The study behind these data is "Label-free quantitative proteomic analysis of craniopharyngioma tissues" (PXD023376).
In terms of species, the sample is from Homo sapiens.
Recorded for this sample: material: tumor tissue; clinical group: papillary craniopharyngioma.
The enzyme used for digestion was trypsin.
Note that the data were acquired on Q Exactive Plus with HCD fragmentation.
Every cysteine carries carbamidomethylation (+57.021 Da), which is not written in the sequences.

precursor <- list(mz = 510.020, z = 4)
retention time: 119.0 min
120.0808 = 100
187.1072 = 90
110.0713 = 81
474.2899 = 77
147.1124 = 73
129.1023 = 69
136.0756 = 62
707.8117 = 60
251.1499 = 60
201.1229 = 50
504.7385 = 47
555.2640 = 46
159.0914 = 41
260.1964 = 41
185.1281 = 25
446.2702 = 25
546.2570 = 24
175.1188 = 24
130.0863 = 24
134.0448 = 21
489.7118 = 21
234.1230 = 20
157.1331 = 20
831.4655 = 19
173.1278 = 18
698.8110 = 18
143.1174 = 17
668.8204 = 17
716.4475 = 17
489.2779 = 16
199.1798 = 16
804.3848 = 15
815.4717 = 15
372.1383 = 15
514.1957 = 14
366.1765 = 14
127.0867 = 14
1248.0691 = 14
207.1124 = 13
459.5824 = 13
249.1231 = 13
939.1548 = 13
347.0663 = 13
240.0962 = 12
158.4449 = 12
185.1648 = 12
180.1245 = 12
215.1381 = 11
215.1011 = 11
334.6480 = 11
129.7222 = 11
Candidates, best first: {"LHDLMHFNTLNNIDVIK": 0.99}
Modified residues: none; Chemical formula: C91H145N25O26S; Matched intensity: 53%; Bonds covered: 8 of 16; Protein match: Cytosolic phospholipase A2 (PLA2G4A, P47712); Protein's organism: Homo sapiens; Observed mass: 2036.051 Da
Annotation: 120.08: imm. F, 187.11: int. DV-CO, 110.07: imm. H, 474.29: y4, 147.11: y1, 129.10: y1-H2O, 251.15: b2, 504.74: b8^2, 555.26: b9^2, 260.20: y2, 546.26: b9-H2O^2, 130.09: y1-NH3, 668.82: b11^2, 366.18: b3, 215.14: int. TL, 215.10: int. DV